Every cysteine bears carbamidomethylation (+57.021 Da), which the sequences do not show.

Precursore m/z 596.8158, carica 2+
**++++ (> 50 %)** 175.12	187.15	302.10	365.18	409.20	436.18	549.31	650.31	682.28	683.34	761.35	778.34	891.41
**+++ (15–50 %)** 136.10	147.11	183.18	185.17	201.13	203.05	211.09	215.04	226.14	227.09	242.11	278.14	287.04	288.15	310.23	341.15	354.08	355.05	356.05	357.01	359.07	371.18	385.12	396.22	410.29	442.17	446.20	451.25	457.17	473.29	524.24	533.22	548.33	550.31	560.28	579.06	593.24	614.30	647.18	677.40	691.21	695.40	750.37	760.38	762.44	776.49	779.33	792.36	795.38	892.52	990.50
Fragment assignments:
| m/z | ion |
|---|---|
| 650.31 | y6 |
| 891.41 | y8 |
| 175.12 | a2 |
| 778.34 | y7 |
| 436.18 | y4 |
| 365.18 | y3 |
| 549.31 | y5 |
| 302.10 | b3 |
| 203.05 | b2 |
| 892.52 | y8 iso1 |
| 147.11 | y1 |
| 446.20 | y8^2 |
| 990.50 | y9 |
| 550.31 | y5 iso1 |
| 278.14 | y2 |
Proposed peptides: {"SDVLQTLASMK": "99%"}
Modified residues: none; Formula: C50H89N13O18S; Mass error: +0.1 ppm; Share of listed intensity explained: 30%; Backbone bonds with an ion: 9 of 10; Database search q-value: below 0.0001; Organism: Trichodesmium erythraeum

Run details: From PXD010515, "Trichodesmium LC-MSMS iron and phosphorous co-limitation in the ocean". In terms of species, the sample is from Trichodesmium erythraeum IMS101. Sample details: strain: IMS101. Protein digestion was performed with trypsin. Mass spectrometer: Orbitrap Fusion. Fragment m/z values are accurate only to about 0.5.